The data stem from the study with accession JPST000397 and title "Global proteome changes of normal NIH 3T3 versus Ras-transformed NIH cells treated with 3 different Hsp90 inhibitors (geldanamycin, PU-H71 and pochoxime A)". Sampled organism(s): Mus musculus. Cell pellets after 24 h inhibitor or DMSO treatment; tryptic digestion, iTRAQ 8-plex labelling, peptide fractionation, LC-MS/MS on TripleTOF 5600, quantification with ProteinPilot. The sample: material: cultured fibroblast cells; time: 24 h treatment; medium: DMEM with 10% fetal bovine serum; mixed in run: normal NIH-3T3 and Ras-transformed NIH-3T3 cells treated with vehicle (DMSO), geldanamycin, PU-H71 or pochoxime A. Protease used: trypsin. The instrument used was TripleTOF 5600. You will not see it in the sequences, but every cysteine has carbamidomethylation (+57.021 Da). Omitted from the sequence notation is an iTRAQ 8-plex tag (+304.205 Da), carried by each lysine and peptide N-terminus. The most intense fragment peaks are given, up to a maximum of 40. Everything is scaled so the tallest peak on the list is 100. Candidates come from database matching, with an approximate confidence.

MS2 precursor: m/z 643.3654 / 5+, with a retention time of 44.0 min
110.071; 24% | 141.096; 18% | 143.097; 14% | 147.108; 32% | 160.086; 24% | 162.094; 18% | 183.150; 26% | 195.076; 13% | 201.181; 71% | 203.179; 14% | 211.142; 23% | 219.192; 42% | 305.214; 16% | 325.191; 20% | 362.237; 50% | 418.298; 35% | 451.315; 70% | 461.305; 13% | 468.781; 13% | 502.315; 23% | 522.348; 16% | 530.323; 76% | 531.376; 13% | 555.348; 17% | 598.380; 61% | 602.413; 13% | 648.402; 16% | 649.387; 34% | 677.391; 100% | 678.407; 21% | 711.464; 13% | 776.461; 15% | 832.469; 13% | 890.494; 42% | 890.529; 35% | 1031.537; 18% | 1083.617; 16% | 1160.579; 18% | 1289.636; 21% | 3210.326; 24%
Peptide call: GPAFVNPLIPENKEEEELFK
ID confidence: good, 90%
Modified residues: only the fixed ones
Theoretical neutral mass: 3211.7897 Da
Bonds covered: 8 of 19
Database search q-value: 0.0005
Taxon: Mus musculus
Order not fixed by the main ion series: P2-A3, P7-E17
What each peak is:
ion	m/z
b4	677.391
b3	530.323
y1	451.315
y2	598.380
b1	362.237
b6	890.494
tag ion	305.214
b8-NH3	1083.617
b5	776.461
y3	711.464